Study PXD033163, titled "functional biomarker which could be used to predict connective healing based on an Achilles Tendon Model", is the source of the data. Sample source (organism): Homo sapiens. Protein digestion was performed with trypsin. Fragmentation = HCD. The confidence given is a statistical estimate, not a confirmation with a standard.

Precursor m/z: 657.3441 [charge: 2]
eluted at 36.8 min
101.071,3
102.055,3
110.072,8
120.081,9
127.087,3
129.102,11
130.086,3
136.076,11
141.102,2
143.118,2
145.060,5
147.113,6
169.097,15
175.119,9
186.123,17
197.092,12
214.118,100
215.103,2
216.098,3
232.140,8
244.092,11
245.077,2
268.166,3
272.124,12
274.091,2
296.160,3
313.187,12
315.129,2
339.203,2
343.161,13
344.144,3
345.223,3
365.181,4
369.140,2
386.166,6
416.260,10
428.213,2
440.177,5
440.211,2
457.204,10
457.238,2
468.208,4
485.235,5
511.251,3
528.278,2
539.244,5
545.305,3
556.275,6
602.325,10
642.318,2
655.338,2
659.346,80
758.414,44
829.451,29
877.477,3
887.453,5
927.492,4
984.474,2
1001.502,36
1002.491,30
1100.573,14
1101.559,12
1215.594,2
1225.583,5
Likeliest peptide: VNVD[Carbamidomethyl]AVGGEALGR (confidence 90%)
Molecular formula: C54H92N18O20 | Calculated mass: 1312.6735 Da | Mass error: +0.1 ppm | Intensity explained: 74% | Protein match: Hemoglobin subunit delta (HBD, P02042) | Residues: 19-31 | Protein's organism: Homo sapiens | Neutral mass: 1312.674 Da
Annotation:
101.071,3 (?)
102.055,3 (imm E)
110.072,8 (?)
120.081,9 (?)
127.087,3 (?)
129.102,11 (?)
130.086,3 (?)
136.076,11 (?)
141.102,2 (?)
143.118,2 (?)
145.060,5 (?)
147.113,6 (?)
169.097,15 (?)
175.119,9 (y1)
186.123,17 (a2)
197.092,12 (b2-NH3)
214.118,100 (b2)
215.103,2 (?)
216.098,3 (int D[Carbamidomethyl]A-CO)
232.140,8 (y2)
244.092,11 (int D[Carbamidomethyl]A)
245.077,2 (?)
268.166,3 (?)
272.124,12 (int VD[Carbamidomethyl])
274.091,2 (?)
296.160,3 (b3-NH3)
313.187,12 (b3)
315.129,2 (int GGEA)
339.203,2 (?)
343.161,13 (int VD[Carbamidomethyl]A)
344.144,3 (?)
345.223,3 (y3)
365.181,4 (?)
369.140,2 (?)
386.166,6 (int NVD[Carbamidomethyl])
416.260,10 (y4)
428.213,2 (?)
440.177,5 (?)
440.211,2 (?)
457.204,10 (int NVD[Carbamidomethyl]A)
457.238,2 (a4)
468.208,4 (b4-NH3)
485.235,5 (b4)
511.251,3 (?)
528.278,2 (y5-NH3)
539.244,5 (b5-NH3)
545.305,3 (y5)
556.275,6 (b5)
602.325,10 (y6)
642.318,2 (y7-NH3)
655.338,2 (b6)
659.346,80 (y7)
758.414,44 (y8)
829.451,29 (y9)
877.477,3 (?)
887.453,5 (?)
927.492,4 (?)
984.474,2 (y10-NH3)
1001.502,36 (y10)
1002.491,30 (?)
1100.573,14 (y11)
1101.559,12 (?)
1215.594,2 (?)
1225.583,5 (?)